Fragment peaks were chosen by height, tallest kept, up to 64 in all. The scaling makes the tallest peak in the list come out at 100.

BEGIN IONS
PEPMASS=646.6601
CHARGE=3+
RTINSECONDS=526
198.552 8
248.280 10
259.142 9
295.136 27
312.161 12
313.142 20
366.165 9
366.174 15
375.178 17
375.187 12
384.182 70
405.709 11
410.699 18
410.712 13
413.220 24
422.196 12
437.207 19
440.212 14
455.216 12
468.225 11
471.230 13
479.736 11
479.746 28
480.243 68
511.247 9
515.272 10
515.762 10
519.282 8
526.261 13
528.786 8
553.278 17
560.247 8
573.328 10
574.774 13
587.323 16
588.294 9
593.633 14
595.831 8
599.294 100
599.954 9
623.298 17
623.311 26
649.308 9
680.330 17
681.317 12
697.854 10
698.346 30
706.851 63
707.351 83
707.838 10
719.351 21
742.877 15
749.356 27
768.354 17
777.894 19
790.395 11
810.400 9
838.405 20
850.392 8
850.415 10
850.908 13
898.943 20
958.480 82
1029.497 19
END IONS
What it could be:
#1 AAPGSAAPAAGSAPAAAEEKKD	0.90
Molecular formula: C81H132N24O31
Precursor mass error: +4.9 ppm
Intensity explained: 50%
Bond coverage: 10 of 21
Observed mass: 1936.958 Da
Order not fixed by the main ion series: P3-S5, A9-S12, P14-A15, A17-E18, E19-D22
Explained peaks:
- b5-H2O, 366.17
- b5, 384.18
- b6-H2O, 437.21
- int. PAAAE, 440.21
- b6, 455.22
- y9-NH3(2+), 471.23
- y9(2+), 479.75
- y10(2+), 515.27
- y4, 519.28
- b7, 526.26
- y20(3+), 599.29
- b8, 623.31
- y15-H2O(2+), 697.85
- y15-NH3(2+), 698.35
- y15(2+), 706.85
- y15(2+) M+1, 707.35
- y6, 719.35
- y17(2+), 777.89
- y7, 790.40
- y9, 958.48

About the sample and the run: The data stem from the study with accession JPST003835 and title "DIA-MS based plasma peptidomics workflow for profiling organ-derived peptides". The specimen is from Mus musculus. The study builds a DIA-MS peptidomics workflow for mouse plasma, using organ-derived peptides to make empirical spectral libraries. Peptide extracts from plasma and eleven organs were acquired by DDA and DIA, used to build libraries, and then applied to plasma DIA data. The sample: material: pancreas; extract: endogenous peptide extract. No protease was used to prepare these peptides. Spectrometer: timsTOF HT.